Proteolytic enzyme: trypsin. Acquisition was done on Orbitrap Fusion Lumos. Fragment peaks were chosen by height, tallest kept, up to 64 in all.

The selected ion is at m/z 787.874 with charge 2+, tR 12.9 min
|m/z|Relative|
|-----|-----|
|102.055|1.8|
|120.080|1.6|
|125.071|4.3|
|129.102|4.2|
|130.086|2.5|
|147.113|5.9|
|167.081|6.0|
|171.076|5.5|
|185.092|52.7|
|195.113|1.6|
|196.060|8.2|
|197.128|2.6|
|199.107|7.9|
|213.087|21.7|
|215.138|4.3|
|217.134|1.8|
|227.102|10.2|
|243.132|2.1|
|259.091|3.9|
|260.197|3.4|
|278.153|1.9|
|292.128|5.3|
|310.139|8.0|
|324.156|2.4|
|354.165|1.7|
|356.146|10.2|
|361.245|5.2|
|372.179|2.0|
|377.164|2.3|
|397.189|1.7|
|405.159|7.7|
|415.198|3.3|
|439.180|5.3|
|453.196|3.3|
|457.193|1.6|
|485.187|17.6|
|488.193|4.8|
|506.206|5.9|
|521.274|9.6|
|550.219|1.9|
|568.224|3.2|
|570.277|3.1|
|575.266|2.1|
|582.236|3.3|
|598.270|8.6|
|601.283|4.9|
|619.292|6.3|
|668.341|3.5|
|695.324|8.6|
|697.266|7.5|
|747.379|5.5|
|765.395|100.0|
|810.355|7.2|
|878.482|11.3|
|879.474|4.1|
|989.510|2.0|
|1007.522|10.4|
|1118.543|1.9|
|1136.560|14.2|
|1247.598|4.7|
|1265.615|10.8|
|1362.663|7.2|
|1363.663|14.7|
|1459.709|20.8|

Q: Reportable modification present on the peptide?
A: Yes. On the peptide: carbamidomethylation on C10.

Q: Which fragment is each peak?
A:
765.40: y6
185.09: a2
213.09: b2
1459.71: y12
485.19: int. PEEE
1136.56: y9
878.48: y7
1265.62: y10
1007.52: y8
227.10: int. PE
356.15: int. PEE
521.27: y4
695.32: int. PPEEEI
598.27: int. PEEEI
310.14: b3
199.11: int. PE-CO
405.16: int. PFC[+57.0215]
697.27: b6
810.36: b7
1362.66: y11
619.29: int. PFC[+57.0215]TL
506.21: int. PFC[+57.0215]T
147.11: y1
747.38: y6-H2O
439.18: b4
292.13: b3-H2O
361.25: y3
1247.60: y10-H2O
215.14: int. TL
129.10: y1-H2O
259.09: int. EE
668.34: y5
260.20: y2
582.24: int. PPEEE
453.20: int. PPEE
568.22: b5
197.13: int. TL-H2O
130.09: y1-NH3
324.16: int. PPE
243.13: int. EI
989.51: y8-H2O
372.18: int. EEI
550.22: b5-H2O
1118.54: y9-H2O
102.06: immonium E
354.17: int. EEI-H2O
195.11: int. PP
120.08: immonium F

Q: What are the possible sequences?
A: DPPEEEIPFC[+57.0215]TLK (0.99)